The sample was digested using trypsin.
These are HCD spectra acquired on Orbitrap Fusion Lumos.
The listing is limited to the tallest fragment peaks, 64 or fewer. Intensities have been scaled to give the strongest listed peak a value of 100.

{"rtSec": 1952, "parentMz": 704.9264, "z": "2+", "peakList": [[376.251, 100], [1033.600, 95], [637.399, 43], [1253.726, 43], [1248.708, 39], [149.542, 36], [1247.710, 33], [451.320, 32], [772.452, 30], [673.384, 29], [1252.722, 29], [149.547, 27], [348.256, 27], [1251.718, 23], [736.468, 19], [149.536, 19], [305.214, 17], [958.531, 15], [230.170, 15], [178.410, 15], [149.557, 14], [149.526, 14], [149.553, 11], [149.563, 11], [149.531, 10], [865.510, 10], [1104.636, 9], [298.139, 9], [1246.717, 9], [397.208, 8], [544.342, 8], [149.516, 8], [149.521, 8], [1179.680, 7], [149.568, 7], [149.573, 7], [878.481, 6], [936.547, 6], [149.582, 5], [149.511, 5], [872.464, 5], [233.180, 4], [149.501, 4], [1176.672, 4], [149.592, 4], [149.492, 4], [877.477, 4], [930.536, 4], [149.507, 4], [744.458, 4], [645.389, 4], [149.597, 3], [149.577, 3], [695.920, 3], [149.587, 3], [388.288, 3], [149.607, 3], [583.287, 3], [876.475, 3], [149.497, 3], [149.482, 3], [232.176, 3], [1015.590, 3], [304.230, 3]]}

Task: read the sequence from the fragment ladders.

Precursor: m/z 704.9264; charge: 2+; neutral mass: 1407.838 Da.

y series read C-terminus first; origin at water plus a proton (19.018):
y1 451.320: +432.302 = K(+304.21)
y2 637.399: +186.079 = W
y3 736.468: +99.069 = V
y4 865.510: +129.042 = E
y5 936.547: +71.037 = A
y6 1033.600: +97.053 = P
From the end of the y ladder to the whole peptide (MH+): 375.25 = A with the terminal +304.21

b series (read from the N-terminus; start 1.007, a proton):
b1 376.251: +375.244 = A with the terminal +304.21
b3 544.342: +168.091 = possibly A + P
b4 673.384: +129.042 = E
b5 772.452: +99.068 = V
b6 958.531: +186.079 = W
Beyond the last b ion, up to the whole peptide (MH+, less water): 432.30 = K(+304.21)

The peptide that matches is (+304.21)-APAEVWK(+304.21), with a calculated mass of 1407.837 Da.

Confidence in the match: 99%
Fragment matches: 298.139 [int PAE], 305.214 [cleaved tag], 348.256 [a1], 376.251 [b1], 397.208 [int PAEV], 451.320 [y1], 544.342 [b3], 583.287 [int PAEVW], 637.399 [y2], 645.389 [a4], 673.384 [b4], 695.920 [p-H2O^2+], 736.468 [y3], 744.458 [a5], 772.452 [b5], 865.510 [y4], 930.536 [a6], 936.547 [y5], 958.531 [b6], 1015.590 [y6-H2O], 1033.600 [y6]